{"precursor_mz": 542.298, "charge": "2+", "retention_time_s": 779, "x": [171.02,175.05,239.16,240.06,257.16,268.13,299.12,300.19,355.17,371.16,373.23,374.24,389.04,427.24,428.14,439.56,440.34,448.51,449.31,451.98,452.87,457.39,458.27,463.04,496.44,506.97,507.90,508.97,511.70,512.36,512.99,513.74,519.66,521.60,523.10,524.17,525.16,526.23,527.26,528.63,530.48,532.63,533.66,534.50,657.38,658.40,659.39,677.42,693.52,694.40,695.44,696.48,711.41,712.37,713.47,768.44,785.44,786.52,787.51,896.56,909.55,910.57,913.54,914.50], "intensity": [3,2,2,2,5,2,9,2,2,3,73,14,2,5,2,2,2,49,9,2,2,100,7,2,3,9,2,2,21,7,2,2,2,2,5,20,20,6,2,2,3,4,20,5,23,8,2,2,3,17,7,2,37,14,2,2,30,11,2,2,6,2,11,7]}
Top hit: AVQQNK(ac)PTR (firm)
Modified residues: acetylation on K6 | Calculated monoisotopic mass: 1082.5833 Da | Precursor neutral mass: 1082.581 Da
Peak labels: 457.39 = y7++; 373.23 = y3+; 711.41 = b6+; 785.44 = y6+; 657.38 = y5+; 524.17 = b5-NH3+; 694.40 = b6-NH3+; 374.24 = y3+ iso1; 712.37 = b6+ iso1; 786.52 = y6+ iso1; 913.54 = y7+; 299.12 = b3+; 506.97 = y8++; 658.40 = y5+ iso1; 695.44 = b6-NH3+ iso1; 914.50 = y7+ iso1; 909.55 = b8+; 427.24 = b4+; 171.02 = b2+; 693.52 = b6-H2O+; 175.05 = y1+; 428.14 = b4+ iso1; 910.57 = b8+ iso1

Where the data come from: The protease here was trypsin. Instrument used: LTQ Orbitrap Elite. Fragmentation used: CID. MS2 resolution: low (0.5 m/z tolerance).